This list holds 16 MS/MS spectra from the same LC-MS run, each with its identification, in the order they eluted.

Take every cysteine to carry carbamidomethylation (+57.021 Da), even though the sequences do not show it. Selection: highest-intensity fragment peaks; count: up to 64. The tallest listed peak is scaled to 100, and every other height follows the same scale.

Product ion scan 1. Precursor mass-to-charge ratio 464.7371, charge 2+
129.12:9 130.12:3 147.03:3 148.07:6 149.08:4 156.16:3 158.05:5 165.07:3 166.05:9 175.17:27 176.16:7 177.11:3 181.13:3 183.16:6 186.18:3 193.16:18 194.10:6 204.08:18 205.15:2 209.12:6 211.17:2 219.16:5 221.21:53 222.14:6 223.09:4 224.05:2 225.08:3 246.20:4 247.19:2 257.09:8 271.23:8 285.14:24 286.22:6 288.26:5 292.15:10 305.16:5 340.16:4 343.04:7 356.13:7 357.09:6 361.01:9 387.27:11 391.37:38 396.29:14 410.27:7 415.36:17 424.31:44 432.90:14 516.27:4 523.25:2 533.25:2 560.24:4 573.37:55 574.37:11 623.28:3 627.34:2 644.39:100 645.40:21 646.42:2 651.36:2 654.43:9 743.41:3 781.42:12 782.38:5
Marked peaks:
y1 +R: 175.17
y2 +L: 288.26
y3 +V: 387.27
y4 +E: 516.27
y5 +G: 573.37
y6 +A: 644.39
y7 +H: 781.42
y7^2: 391.37
b2 +M(ox)H: 285.14
b3 +A: 356.13
y2-NH3: 271.23
y6-NH3: 627.34
b6-H2O: 623.28
a2: 257.09
y5 isotope: 574.37
y6 isotope: 645.40
y7 isotope: 782.38
First choice: M(ox)HAGEVLR, 99%
Error: +0.0 ppm

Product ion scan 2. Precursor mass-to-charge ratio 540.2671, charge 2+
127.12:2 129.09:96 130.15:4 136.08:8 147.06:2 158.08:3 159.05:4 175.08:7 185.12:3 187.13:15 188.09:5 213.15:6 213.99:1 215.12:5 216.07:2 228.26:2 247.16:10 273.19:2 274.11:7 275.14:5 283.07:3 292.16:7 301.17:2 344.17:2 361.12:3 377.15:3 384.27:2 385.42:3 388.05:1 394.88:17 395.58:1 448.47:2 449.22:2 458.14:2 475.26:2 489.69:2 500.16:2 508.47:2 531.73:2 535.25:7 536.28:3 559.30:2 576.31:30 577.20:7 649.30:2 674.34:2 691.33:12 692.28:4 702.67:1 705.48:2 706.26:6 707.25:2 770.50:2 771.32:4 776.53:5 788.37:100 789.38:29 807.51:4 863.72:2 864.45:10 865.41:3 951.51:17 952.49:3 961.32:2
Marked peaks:
y1 +R: 175.08
y2 +W: 361.12
y3 +N: 475.26
y4 +T: 576.31
y5 +D: 691.33
y6 +P: 788.37
y6^2: 394.88
y7 +Y: 951.51
b2 +KY: 292.16
y1-NH3: 158.08
y6-NH3: 771.32
b2-H2O: 274.11
Y immonium: 136.08
W immonium: 159.05
y4 isotope: 577.20
y5 isotope: 692.28
y6 isotope: 789.38
y7 isotope: 952.49
First choice: KYPDTNWR, 99%
Error: +0.1 ppm

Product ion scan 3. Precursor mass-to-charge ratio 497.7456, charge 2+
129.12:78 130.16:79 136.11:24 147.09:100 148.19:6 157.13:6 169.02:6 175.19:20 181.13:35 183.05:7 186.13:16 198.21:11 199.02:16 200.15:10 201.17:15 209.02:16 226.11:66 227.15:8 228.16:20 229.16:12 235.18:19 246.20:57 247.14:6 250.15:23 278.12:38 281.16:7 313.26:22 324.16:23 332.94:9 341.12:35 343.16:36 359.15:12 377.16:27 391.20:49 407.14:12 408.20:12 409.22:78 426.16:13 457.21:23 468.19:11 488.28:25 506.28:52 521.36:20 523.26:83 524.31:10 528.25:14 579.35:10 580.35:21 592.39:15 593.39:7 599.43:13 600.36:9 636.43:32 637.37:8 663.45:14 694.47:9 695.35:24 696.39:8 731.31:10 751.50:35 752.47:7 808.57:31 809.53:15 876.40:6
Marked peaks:
y1 +K: 147.09
y2 +V: 246.20
y3 +Y: 409.22
y4 +N: 523.26
y5 +L: 636.43
y6 +D: 751.50
b3 +END: 359.15
y1-H2O: 129.12
y2-H2O: 228.16
y3-H2O: 391.20
b2-H2O: 226.11
b3-H2O: 341.12
b6-H2O: 731.31
Y immonium: 136.11
y4 isotope: 524.31
y5 isotope: 637.37
y6 isotope: 752.47
First choice: ENDLNYVK, 99%
Error: -0.1 ppm

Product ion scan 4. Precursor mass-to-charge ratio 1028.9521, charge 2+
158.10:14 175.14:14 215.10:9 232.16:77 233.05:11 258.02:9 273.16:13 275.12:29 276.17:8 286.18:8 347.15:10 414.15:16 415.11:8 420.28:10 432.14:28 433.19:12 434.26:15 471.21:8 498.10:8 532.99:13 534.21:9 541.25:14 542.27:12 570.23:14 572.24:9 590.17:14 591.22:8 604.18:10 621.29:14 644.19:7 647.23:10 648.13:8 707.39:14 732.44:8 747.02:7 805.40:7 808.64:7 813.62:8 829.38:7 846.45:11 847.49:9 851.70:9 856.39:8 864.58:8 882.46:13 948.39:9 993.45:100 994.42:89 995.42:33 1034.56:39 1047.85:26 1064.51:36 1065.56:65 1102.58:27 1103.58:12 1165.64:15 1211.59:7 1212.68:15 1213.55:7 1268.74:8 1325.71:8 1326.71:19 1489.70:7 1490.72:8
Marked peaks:
y1 +R: 175.14
y2 +G: 232.16
y7: 707.39
y10 +PPY: 1064.51
y10^2: 532.99
y11 +F: 1211.59
y12 +N: 1325.71
y14^2 +HY: 813.62
b3 +YMH: 432.14
b5 +HY: 732.44
b6 +N: 846.45
b7 +F: 993.45
y1-NH3: 158.10
y2-NH3: 215.10
b3-H2O: 414.15
b6-NH3: 829.38
a4: 541.25
First choice: YMHHYNFPPYSTGETGR, 90%
Error: -0.0 ppm

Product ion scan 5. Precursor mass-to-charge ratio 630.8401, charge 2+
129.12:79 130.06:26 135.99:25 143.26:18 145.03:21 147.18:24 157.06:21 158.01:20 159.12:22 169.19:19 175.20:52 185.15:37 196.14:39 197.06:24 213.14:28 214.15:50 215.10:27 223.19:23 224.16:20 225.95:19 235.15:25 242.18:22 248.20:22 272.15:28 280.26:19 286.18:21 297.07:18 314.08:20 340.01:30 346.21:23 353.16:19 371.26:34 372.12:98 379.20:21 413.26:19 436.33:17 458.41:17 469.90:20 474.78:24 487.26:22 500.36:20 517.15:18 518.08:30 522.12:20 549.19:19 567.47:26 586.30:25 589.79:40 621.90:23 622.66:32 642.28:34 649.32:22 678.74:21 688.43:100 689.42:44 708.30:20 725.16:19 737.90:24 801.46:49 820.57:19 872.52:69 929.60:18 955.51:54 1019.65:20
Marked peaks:
y1 +R: 175.20
y6: 688.43
y7 +L: 801.46
y8 +A: 872.52
y9 +M(ox): 1019.65
b2 +QI: 242.18
y1-H2O: 157.06
y2-NH3: 286.18
b3-H2O: 371.26
b3-NH3: 372.12
a2: 214.15
p-H2O^2: 621.90
p-NH3^2: 622.66
y6 isotope: 689.42
First choice: QIM(ox)ALGITNQR, 99%
Error: +0.0 ppm

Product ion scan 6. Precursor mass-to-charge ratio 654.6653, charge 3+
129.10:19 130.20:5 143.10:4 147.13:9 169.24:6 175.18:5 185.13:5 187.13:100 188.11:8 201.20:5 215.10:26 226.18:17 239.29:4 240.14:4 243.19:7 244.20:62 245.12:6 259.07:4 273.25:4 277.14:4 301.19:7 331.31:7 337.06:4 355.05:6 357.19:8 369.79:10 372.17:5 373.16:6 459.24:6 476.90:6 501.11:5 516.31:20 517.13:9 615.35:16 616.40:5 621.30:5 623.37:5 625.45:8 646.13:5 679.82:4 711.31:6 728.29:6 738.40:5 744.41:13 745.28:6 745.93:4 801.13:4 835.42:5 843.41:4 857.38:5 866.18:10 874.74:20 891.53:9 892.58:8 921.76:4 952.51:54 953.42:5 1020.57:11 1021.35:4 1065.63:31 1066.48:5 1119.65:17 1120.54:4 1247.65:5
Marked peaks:
y1 +K: 147.13
y2 +P: 244.20
y3 +S: 331.31
y4 +Q: 459.24
y5 +G: 516.31
y6 +V: 615.35
y7 +E: 744.41
y8 +F: 891.53
y9 +E: 1020.57
y10 +V: 1119.65
y11 +K: 1247.65
y15^2: 874.74
b2 +TL: 215.10
b7: 843.41
y1-H2O: 129.10
y2-H2O: 226.18
a2: 187.13
y5 isotope: 517.13
y6 isotope: 616.40
y7 isotope: 745.28
y10 isotope: 1120.54
First choice: TLEENQKVEFEVGQSPK, 99%
Error: -0.1 ppm

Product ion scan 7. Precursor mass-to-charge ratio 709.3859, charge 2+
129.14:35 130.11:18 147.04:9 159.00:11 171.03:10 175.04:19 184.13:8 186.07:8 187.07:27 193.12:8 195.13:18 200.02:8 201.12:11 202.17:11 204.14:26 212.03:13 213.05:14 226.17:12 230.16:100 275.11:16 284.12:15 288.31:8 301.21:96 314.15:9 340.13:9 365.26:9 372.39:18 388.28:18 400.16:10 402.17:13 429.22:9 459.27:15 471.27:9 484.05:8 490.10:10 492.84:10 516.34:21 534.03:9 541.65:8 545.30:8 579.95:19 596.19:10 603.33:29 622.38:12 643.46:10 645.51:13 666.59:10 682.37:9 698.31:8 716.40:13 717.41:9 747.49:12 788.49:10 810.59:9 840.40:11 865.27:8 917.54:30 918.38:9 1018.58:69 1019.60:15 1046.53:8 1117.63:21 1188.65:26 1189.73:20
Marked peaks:
y1 +K: 147.04
y2 +G: 204.14
y3 +A: 275.11
y4 +L: 388.28
y5 +A: 459.27
y6 +G: 516.34
y7 +S: 603.33
y8 +L: 716.40
y10 +SN: 917.54
y11 +T: 1018.58
y12 +V: 1117.63
y13 +A: 1188.65
b2 +TQ: 230.16
b3 +A: 301.21
b4 +V: 400.16
y1-H2O: 129.14
b2-H2O: 212.03
b2-NH3: 213.05
b3-NH3: 284.12
y10 isotope: 918.38
y11 isotope: 1019.60
y13 isotope: 1189.73
First choice: TQAVTSNLSGALAGK, 99%
Error: -0.0 ppm

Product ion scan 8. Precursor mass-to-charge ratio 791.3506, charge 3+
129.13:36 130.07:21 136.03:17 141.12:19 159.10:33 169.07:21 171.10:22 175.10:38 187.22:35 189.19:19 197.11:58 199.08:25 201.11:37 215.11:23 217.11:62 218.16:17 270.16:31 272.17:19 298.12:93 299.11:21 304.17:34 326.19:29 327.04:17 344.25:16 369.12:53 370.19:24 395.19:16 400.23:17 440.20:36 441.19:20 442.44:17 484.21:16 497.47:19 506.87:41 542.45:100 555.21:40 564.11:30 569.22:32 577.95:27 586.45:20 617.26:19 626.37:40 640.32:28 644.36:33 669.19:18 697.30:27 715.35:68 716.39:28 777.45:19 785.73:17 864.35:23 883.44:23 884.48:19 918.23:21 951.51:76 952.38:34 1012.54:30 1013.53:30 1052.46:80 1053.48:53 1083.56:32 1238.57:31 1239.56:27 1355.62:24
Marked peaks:
b3^2 +KDE: 187.22
b6 +AAE: 644.36
b7 +A: 715.35
b9 +PA: 883.44
b9^2: 442.44
b10 +E: 1012.54
b10^2: 506.87
b11 +A: 1083.56
b11^2: 542.45
b12^2 +A: 577.95
b6-H2O: 626.37
b7-H2O: 697.30
p-H2O^3: 785.73
b7 isotope: 716.39
First choice: KDEAAEAPAEAAEAPAEAADAASES, 90%
Error: +0.0 ppm

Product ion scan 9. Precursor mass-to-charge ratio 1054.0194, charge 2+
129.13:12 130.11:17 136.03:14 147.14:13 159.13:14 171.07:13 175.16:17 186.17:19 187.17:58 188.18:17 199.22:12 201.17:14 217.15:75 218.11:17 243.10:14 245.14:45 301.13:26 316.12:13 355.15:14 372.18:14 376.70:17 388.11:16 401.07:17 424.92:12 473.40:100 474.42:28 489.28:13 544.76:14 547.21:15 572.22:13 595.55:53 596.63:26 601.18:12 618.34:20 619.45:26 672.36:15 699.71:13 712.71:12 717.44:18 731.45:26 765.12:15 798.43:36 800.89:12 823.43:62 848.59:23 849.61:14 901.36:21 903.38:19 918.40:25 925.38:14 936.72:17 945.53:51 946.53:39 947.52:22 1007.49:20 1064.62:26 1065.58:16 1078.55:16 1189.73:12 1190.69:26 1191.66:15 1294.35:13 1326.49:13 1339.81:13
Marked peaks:
y1 +R: 175.16
y9: 823.43
y10 +L: 936.72
y11 +A: 1007.49
y12 +A: 1078.55
b2 +GQ: 186.17
b3 +D: 301.13
b4 +A: 372.18
b4-NH3: 355.15
First choice: GQDAQPGDLFAALPGASAHGAR, 90%
Error: -0.0 ppm

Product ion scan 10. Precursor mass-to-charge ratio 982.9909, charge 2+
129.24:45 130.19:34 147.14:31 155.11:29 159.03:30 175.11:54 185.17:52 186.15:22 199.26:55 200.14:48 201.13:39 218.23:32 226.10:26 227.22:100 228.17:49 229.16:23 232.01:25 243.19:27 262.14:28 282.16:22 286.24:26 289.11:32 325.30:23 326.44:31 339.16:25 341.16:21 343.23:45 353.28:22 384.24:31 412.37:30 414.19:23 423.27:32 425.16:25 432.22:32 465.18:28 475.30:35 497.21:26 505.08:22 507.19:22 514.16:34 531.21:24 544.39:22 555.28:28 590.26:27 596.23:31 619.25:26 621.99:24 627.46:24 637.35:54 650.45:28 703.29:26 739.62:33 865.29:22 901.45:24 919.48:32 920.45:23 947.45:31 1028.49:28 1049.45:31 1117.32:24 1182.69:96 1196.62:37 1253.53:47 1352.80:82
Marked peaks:
y1 +R: 175.11
y5: 637.35
y7 +ID: 865.29
y8 +Y: 1028.49
y10 +PG: 1182.69
y11 +A: 1253.53
y11^2: 627.46
y12 +V: 1352.80
y18^2: 947.45
b2 +AG: 129.24
b6: 514.16
y5-H2O: 619.25
b6-NH3: 497.21
First choice: AGVTANVVAPGYIDTEMTR, 99%
Error: -0.0 ppm

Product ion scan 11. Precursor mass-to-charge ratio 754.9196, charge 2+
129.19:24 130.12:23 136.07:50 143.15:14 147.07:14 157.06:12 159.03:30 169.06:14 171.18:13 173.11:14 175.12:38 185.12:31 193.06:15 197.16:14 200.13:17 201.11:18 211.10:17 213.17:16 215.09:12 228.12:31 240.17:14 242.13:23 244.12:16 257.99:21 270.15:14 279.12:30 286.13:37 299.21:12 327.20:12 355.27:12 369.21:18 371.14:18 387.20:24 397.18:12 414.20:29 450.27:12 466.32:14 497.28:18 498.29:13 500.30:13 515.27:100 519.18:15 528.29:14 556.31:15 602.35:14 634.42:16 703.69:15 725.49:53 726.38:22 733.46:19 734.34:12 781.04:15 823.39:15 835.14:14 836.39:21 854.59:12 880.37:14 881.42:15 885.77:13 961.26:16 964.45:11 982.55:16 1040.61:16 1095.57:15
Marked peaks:
y1 +K: 147.07
y5: 515.27
y7 +PI: 725.49
y9 +EQ: 982.55
y10 +I: 1095.57
b2 +DG: 173.11
b3 +L: 286.13
b4 +Q: 414.20
b8: 881.42
y1-H2O: 129.19
y2-H2O: 200.13
y2-NH3: 201.11
y5-H2O: 497.28
b4-NH3: 397.18
a3: 257.99
y7 isotope: 726.38
First choice: DGLQIEQPIPLSAK, 99%
Error: +0.0 ppm

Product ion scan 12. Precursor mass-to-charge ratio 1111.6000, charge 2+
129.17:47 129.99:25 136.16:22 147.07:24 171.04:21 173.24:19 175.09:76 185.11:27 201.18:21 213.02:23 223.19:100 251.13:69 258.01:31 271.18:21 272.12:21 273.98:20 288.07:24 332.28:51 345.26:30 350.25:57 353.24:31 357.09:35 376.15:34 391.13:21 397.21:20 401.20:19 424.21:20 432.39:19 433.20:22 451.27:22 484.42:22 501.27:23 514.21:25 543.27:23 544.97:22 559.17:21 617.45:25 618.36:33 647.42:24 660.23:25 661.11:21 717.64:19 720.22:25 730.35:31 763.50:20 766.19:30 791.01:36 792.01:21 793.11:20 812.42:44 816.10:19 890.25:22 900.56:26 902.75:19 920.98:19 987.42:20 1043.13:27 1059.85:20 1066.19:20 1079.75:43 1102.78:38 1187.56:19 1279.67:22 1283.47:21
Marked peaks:
y1 +R: 175.09
y2 +I: 288.07
y3 +G: 345.26
y8: 812.42
y21^2: 1043.13
b2 +HL: 251.13
b3 +V: 350.25
b4 +T: 451.27
y2-NH3: 271.18
y5-H2O: 543.27
b3-H2O: 332.28
b4-H2O: 433.20
a2: 223.19
a8: 763.50
p-H2O^2: 1102.78
First choice: HLVTIGGIGTNIFSPGPSEGIR, 90%
Error: -0.0 ppm

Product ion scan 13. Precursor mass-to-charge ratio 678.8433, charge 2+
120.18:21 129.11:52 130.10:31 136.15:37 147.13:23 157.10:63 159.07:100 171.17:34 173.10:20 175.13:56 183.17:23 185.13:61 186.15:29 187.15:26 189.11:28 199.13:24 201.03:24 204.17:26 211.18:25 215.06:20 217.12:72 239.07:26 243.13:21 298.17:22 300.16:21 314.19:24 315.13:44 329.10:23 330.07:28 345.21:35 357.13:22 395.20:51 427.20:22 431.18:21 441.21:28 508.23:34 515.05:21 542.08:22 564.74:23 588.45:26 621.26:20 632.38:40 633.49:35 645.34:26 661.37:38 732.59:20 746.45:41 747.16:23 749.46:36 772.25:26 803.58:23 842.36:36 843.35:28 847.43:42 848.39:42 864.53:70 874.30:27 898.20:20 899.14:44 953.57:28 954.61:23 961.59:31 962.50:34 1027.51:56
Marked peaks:
y1 +R: 175.13
y3 +GY: 395.20
y4 +L: 508.23
y5 +L: 621.26
y6 +Q: 749.46
y7 +D: 864.53
y8 +Y: 1027.51
b2 +TD: 217.12
b3 +L: 330.07
b8: 962.50
y1-H2O: 157.10
b2-H2O: 199.13
a2: 189.11
Y immonium: 136.15
First choice: TDLYDQLLGYR, 99%
Error: -0.1 ppm

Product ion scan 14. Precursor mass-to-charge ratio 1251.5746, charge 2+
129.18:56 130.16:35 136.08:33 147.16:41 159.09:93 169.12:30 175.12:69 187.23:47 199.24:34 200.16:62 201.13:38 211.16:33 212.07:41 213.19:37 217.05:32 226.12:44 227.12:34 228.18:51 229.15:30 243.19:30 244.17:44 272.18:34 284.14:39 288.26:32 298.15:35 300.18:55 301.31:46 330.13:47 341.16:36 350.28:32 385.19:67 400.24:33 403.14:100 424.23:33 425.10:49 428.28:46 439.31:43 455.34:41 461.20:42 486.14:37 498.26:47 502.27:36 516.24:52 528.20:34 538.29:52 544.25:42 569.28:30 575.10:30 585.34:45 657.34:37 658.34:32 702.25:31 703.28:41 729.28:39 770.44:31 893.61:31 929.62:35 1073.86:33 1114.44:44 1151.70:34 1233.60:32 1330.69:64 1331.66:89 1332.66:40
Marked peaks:
y1 +K: 147.16
y12: 1233.60
y13 +P: 1330.69
b2 +DT: 217.05
b3 +W: 403.14
b4 +L: 516.24
b5 +W: 702.25
y1-H2O: 129.18
y2-H2O: 200.16
b3-H2O: 385.19
b4-H2O: 498.26
W immonium: 159.09
First choice: DTWLWQDNIPAGNDLSDDEVAK, 90%
Error: -0.0 ppm

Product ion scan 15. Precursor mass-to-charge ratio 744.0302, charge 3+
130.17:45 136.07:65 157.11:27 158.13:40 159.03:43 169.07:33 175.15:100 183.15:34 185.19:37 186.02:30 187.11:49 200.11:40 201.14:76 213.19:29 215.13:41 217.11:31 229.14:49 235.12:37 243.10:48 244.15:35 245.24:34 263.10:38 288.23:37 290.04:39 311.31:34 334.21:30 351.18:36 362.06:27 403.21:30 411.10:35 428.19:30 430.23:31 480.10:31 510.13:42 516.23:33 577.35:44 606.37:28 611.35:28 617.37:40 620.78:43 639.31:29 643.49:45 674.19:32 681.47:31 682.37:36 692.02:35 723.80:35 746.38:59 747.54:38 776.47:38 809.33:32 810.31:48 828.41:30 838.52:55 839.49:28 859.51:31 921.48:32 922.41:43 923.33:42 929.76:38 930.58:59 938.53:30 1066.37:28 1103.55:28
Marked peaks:
y1 +R: 175.15
y2 +D: 290.04
y3 +I: 403.21
y4 +L: 516.23
y5 +T: 617.37
y6 +E: 746.38
y7 +I: 859.51
y18^2: 1066.37
b2 +VE: 229.14
y1-H2O: 157.11
a2: 201.14
Y immonium: 136.07
First choice: VEYDTSVFDVSEIETLIDR, 99%
Error: -0.0 ppm

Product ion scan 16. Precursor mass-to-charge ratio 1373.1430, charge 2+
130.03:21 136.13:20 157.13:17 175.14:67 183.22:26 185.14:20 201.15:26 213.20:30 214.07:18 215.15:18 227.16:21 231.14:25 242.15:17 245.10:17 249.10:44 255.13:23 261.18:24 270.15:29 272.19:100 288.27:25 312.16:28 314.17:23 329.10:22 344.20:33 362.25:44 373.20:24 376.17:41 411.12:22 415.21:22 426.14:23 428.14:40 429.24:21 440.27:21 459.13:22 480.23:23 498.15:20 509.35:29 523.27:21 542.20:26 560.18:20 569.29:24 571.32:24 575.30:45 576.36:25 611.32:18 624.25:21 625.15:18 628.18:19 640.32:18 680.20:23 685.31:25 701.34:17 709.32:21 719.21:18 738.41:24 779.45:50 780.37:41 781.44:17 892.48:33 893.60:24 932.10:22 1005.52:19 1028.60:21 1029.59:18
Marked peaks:
y1 +R: 175.14
y2 +P: 272.19
y4 +GV: 428.14
y5 +F: 575.30
y7 +GF: 779.45
y8 +L: 892.48
y9 +L: 1005.52
b2 +TM(ox): 249.10
b3 +L: 362.25
b4 +M(ox): 509.35
b5 +D: 624.25
y1-H2O: 157.13
y2-NH3: 255.13
b2-H2O: 231.14
b3-H2O: 344.20
a6: 709.32
y8 isotope: 893.60
First choice: TM(ox)LM(ox)DLETLDWDDELLGFFGVPR, 99%
Error: +0.0 ppm

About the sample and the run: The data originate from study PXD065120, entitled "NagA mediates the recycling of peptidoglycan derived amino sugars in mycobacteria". Biological source: Mycolicibacterium smegmatis. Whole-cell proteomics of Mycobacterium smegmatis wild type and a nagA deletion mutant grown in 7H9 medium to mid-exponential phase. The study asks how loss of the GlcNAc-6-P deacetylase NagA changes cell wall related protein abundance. Experimental condition: material: whole cells; medium: Middlebrook 7H9; time: mid-exponential phase (OD600 0.8); genotype: nagA deletion mutant. Digestion was done with trypsin. Instrument: Orbitrap Fusion. The fragment scans are low resolution (about ±0.5 m/z).